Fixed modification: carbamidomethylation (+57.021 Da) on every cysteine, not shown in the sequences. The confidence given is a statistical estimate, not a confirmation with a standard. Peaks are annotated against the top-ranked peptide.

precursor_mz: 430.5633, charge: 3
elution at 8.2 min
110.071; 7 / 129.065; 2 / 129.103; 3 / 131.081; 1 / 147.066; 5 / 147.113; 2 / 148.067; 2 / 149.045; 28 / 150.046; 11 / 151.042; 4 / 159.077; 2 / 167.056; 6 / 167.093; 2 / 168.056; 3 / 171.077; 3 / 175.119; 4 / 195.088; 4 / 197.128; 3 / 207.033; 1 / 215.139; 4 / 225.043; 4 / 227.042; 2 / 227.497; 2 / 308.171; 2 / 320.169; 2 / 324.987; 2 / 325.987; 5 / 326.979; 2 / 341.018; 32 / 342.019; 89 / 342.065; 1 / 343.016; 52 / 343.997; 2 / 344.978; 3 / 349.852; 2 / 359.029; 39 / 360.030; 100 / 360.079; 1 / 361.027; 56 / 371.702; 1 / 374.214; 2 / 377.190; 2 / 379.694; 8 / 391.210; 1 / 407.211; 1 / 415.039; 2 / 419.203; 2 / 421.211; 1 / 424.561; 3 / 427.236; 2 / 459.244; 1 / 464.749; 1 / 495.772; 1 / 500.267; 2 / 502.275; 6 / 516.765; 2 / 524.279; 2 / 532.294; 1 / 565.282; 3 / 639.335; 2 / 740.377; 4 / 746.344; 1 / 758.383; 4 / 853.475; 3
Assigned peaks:
m/z 175.119: y1+ +R
m/z 374.214: y3+ +QA
m/z 502.275: y4+ +Q
m/z 639.335: y5+ +H
m/z 320.169: y5++
m/z 740.377: y6+ +T
m/z 853.475: y7+ +L
m/z 427.236: y7++
m/z 495.772: y8++ +H
m/z 524.279: y9++ +G
m/z 349.852: y9+++
m/z 419.203: b4-H2O+
m/z 532.294: b5-H2O+
m/z 215.139: a2+
m/z 424.561: prec-H2O+++
m/z 110.071: imm(H)
Candidate sequences:
#1 ELGHLTHQQAR - 0.90
PTMs: none | Monoisotopic mass: 1288.6636 Da | Explained intensity: 8% | Source protein: Endoplasmic reticulum transmembrane helix translocase (ATP13A1, F1MYA8) | Position in protein: 687-697 | Residues the ladder does not order: E1-L2, Q9-A10

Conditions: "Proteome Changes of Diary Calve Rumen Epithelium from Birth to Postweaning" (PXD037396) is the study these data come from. organism=Bos taurus. The protease used was trypsin. Fragmentation was carried out by HCD, with Q Exactive HF as the instrument.